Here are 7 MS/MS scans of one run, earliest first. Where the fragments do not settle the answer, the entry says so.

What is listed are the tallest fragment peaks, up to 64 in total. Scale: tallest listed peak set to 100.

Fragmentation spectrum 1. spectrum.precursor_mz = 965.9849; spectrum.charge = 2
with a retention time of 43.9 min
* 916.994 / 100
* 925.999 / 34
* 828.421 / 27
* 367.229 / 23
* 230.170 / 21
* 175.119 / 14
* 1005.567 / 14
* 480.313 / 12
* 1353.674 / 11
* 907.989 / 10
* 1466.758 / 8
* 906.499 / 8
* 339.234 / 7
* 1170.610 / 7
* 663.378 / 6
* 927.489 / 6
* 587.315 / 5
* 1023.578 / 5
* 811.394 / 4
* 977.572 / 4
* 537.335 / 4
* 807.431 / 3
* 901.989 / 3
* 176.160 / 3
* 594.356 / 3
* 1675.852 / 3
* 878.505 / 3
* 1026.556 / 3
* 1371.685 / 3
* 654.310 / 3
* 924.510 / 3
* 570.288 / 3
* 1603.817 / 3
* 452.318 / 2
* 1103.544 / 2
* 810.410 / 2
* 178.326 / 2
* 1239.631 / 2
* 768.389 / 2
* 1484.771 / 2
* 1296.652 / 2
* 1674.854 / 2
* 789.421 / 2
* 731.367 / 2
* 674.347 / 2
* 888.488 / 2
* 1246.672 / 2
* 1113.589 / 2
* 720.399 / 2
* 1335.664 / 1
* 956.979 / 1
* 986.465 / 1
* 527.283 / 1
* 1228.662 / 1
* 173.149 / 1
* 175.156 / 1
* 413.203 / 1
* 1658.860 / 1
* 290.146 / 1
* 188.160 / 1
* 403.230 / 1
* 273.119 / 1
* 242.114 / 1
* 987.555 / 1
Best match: (tmt)-HLGGS(ph)GSVVPGSPSLDR (99%)
Error: +2.1 ppm; Explained intensity: 76%; Neutral mass: 1929.955 Da
Peak labels: p-H3PO4++ 916.994, y8 828.421, b1 367.229, tag ion 230.170, y1 175.119, b9-H3PO4 1005.567, b2 480.313, y15-H3PO4 1353.674, y16-H3PO4 1466.758, b8-H3PO4 906.499, a1 339.234, y12 1170.610, b5-H3PO4 663.378, y9 927.489, y5 587.315, y8-NH3 811.394, b3 537.335, b7-H3PO4 807.431, b4 594.356, y10 1026.556, y5-NH3 570.288, a2 452.318, b9 1103.544, y8-H2O 810.410, y14-H3PO4 1296.652, y7 731.367, y6 674.347, b12-H3PO4 1246.672, y11 1113.589, b6-H3PO4 720.399, p-H2O++ 956.979, b8-H2O 986.465, PSLD internal 413.203, b16-H3PO4 1658.860, y2 290.146, y3 403.230, y2-NH3 273.119, PGS internal 242.114

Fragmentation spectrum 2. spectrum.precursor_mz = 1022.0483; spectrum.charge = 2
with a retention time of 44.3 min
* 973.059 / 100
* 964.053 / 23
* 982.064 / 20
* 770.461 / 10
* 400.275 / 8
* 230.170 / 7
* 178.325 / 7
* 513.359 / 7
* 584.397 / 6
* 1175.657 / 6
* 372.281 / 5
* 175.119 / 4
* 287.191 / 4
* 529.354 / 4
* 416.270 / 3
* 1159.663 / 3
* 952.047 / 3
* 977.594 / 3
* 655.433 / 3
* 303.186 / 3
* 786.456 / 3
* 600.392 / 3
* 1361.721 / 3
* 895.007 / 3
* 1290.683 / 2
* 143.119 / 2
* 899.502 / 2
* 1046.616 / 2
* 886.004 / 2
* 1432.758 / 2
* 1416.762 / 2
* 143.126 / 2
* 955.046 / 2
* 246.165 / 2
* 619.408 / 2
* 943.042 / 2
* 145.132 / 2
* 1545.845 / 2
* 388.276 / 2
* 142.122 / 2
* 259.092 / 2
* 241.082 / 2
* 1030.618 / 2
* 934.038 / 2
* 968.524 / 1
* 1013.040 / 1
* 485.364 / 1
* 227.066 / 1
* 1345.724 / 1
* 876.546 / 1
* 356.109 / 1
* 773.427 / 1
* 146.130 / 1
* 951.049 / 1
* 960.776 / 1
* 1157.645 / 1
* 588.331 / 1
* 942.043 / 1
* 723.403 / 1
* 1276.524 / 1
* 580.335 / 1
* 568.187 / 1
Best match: (tmt)-GILAADES(ph)VGSMAK(tmt)R (70%) / (tmt)-GILAADESVGS(ph)MAK(tmt)R (20%)
Neutral mass: 2042.082 Da
Peak labels (best match): p-H3PO4++ 973.059, b6 770.461, b2 400.275, tag ion 230.170, b3 513.359, b4 584.397, a2 372.281, y1 175.119, b1 287.191, b5 655.433, b7 899.502, b8-H3PO4 968.524, p-H2O++ 1013.040, a3 485.364

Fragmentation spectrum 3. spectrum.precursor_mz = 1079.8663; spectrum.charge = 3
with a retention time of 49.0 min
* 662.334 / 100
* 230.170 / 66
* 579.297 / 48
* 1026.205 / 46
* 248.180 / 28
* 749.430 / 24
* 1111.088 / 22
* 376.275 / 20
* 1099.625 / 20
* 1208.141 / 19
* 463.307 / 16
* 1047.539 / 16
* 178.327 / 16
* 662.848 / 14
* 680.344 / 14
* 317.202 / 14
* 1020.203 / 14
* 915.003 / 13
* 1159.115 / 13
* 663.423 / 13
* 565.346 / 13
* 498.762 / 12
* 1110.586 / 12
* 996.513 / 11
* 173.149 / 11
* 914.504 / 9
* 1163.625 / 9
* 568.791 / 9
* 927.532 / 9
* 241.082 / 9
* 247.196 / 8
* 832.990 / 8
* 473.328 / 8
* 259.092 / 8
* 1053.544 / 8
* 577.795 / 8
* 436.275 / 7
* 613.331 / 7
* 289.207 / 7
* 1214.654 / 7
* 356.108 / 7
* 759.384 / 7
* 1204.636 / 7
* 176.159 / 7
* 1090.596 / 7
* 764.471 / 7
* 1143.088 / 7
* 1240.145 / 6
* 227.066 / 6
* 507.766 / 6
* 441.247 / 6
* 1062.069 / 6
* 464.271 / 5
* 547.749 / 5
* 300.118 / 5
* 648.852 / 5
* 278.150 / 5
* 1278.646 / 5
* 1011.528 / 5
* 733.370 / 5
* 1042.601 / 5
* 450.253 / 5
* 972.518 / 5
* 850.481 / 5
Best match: (tmt)-SFDT(ph)PPPPM(ox)DEK(tmt)HNYYTSISK(tmt) (98%)
Error: +1.9 ppm; Explained intensity: 42%; Neutral mass: 3236.577 Da
Peak labels: b4-H3PO4 662.334, tag ion 230.170, b3 579.297, y1 376.275, y2 463.307, b1 317.202, y11++ isotope 915.003, y4 663.423, y11++ 914.504, y6 927.532, a2 436.275, a1 289.207, b5-H3PO4 759.384, y8 1204.636, y7 1090.596, y5 764.471, b2 464.271

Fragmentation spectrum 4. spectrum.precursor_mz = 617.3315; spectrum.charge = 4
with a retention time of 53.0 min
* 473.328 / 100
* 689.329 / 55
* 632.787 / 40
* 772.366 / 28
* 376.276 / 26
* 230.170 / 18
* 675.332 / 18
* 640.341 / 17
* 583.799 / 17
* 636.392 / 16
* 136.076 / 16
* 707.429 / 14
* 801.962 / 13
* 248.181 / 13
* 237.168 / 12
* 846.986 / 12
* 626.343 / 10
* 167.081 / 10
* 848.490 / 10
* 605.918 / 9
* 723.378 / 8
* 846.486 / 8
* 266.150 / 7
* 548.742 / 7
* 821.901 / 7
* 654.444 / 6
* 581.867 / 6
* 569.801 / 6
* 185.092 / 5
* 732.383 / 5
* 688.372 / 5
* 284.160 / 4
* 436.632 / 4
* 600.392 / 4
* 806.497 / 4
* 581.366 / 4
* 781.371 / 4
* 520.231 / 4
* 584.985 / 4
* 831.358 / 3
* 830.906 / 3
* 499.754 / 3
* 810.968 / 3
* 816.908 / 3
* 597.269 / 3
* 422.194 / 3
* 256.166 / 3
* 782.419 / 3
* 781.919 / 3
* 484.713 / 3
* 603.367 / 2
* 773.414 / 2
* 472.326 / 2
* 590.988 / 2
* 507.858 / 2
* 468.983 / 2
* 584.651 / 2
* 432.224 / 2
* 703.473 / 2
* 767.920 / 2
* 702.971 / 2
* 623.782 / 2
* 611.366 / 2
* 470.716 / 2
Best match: (tmt)-RYS(ph)DHAGPAIPSVVAYPK(tmt) (98%)
Error: +3.8 ppm; Explained intensity: 71%; Neutral mass: 2465.297 Da
Peak labels: y2 473.328, b10++ 689.329, b9++ 632.787, b12-H2O++ 772.366, y1 376.276, tag ion 230.170, b10-H3PO4++ 640.341, b9-H3PO4++ 583.799, y3 636.392, Imm-Y 136.076, y4 707.429, y2++ 237.168, PS-H2O internal 167.081, PSV-H2O internal 266.150, b7++ 548.742, b13-H2O++ 821.901, PS internal 185.092, b12-H3PO4++ 732.383, PSV internal 284.160, y5 806.497, b12++ 781.371, b6++ 520.231, b4 831.358, b13++ 830.906, b7-H3PO4++ 499.754, b8++ 597.269, b9+++ 422.194, b13-H3PO4++ isotope 782.419, b13-H3PO4++ 781.919, b5++ 484.713, b9-H2O++ 623.782

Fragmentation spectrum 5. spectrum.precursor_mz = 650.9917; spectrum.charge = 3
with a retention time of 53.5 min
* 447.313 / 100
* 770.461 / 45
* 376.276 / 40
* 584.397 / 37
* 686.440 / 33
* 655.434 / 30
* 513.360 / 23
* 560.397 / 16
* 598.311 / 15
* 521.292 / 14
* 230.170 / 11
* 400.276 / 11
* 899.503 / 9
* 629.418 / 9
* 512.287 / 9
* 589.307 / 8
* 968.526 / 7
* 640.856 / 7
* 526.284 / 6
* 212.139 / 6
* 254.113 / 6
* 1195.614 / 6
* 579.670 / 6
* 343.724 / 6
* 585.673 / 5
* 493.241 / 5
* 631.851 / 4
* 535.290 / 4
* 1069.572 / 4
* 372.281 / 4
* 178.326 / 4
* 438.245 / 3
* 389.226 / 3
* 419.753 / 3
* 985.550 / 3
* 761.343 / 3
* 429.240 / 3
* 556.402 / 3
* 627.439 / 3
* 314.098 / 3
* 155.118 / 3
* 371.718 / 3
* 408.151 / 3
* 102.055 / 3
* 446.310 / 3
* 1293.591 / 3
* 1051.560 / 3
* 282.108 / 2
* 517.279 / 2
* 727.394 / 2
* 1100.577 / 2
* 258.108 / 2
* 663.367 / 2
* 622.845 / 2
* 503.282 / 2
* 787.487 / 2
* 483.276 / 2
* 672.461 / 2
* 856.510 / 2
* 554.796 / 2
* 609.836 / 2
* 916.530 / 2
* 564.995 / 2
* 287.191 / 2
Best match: (tmt)-GILAADES(ph)TGS(ph)IAK(tmt) (98%)
Error: +0.8 ppm; Explained intensity: 70%; Neutral mass: 1949.953 Da
Peak labels: y2 447.313, b6 770.461, y1 376.276, b4 584.397, y5-H3PO4 686.440, b5 655.434, b3 513.360, y3 560.397, tag ion 230.170, b2 400.276, b7 899.503, y4-H3PO4 629.418, b8-H3PO4 968.526, y5-H3PO4++ 343.724, b9-H3PO4 1069.572, a2 372.281, a4 556.402, a5 627.439, Imm-E 102.055, b11-H3PO4 1293.591, y4 727.394, AAD internal 258.108, y6-H3PO4 787.487, b1 287.191

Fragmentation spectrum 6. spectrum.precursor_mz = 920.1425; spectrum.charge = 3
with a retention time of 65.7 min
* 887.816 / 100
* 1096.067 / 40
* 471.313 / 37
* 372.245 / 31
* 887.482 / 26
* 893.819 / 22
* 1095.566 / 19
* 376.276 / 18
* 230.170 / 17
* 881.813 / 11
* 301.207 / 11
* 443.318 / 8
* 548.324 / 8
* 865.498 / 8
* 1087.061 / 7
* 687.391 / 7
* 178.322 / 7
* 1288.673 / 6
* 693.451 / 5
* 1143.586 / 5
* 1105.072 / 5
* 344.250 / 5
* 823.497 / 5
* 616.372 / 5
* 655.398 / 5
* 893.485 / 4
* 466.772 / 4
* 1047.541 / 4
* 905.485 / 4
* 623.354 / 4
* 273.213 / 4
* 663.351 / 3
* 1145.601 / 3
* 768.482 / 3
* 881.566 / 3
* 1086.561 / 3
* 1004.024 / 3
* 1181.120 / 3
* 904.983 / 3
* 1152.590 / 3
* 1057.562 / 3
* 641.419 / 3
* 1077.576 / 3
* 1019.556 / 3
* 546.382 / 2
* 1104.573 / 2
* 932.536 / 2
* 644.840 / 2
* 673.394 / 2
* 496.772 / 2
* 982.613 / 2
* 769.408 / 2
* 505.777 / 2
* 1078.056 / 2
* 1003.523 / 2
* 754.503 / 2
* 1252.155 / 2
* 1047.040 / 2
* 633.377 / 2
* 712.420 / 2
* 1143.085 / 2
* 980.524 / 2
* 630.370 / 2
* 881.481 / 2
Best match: (tmt)-AAVPSGAS(ph)TGIYEALELRDGDK(tmt) (95%)
Error: +2.3 ppm; Explained intensity: 51%; Neutral mass: 2757.406 Da
Peak labels: y19-H3PO4++ isotope 1096.067, b3 471.313, b2 372.245, p-H3PO4+++ 887.482, y19-H3PO4++ 1095.566, y1 376.276, tag ion 230.170, b1 301.207, a3 443.318, y3 548.324, a2 344.250, b5 655.398, y6++ 466.772, y18-H3PO4++ isotope 1047.541, y14++ isotope 905.485, y9++ 623.354, a1 273.213, y4 663.351, y17-H3PO4++ isotope 1004.024, y14++ 904.983, y6 932.536, y11++ 769.408, y17-H3PO4++ 1003.523, y18-H3PO4++ 1047.040, b6 712.420, b21-H3PO4++ 1143.085

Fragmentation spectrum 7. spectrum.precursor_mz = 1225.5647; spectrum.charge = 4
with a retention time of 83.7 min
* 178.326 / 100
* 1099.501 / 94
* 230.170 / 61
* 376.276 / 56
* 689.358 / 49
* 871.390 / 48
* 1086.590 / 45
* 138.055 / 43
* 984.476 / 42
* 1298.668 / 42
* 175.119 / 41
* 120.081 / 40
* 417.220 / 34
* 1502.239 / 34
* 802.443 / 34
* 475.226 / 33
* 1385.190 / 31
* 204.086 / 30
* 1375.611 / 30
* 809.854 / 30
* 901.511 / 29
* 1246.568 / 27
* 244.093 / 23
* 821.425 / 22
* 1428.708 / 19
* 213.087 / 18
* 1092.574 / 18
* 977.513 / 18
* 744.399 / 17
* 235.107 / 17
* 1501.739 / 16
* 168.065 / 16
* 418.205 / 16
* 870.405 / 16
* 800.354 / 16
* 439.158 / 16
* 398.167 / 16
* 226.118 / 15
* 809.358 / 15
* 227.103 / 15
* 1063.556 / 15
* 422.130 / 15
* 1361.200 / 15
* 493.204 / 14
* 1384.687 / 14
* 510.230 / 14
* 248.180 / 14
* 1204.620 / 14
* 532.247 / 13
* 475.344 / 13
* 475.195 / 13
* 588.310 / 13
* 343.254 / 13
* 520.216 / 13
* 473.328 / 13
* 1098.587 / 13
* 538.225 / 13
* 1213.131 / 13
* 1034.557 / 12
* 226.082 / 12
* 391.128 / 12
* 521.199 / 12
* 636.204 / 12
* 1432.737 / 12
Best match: (tmt)-LC(mmts)Y(ph)VALDFEQEMATAASSSSLEK(tmt)GY(ph)ELPDGQVITIGNER (35%) / (tmt)-LC(mmts)Y(ph)VALDFEQEMATAAS(ph)SSSLEK(tmt)GYELPDGQVITIGNER (10%) / (tmt)-LC(mmts)Y(ph)VALDFEQEMATAASS(ph)SSLEK(tmt)GYELPDGQVITIGNER (10%) / (tmt)-LC(mmts)Y(ph)VALDFEQEMATAASSS(ph)SLEK(tmt)GYELPDGQVITIGNER (10%)
Neutral mass: 4898.230 Da
Peak labels (best match): tag ion 230.170, y6 689.358, y10 1086.590, y12 1298.668, y1 175.119, Imm-F 120.081, y7 802.443, y4 475.226, y8 901.511, y3 418.205, PDGQ internal 398.167, y5 588.310, b1 343.254

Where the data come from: Species of origin: Mus musculus. Tissue proteins extracted, trypsin digested, TMT 10-plex labeled and pooled; acetyl-lysine immunoaffinity enrichment, then TiO2 phosphopeptide enrichment of flow-through; 2D nanoLC-MS/MS on Dionex UltiMate 3000 with Orbitrap Fusion Lumos, MS2 quantification. Recorded for this sample: strain: C57BL/6J; material: quadriceps muscle; extract: TiO2 phosphopeptide enrichment (acetyl-lysine flow-through); sex: male; mixed groups: young, aged, aged + Corylin, pooled reference. Protein digestion was performed with trypsin. Recorded on Orbitrap Fusion Lumos.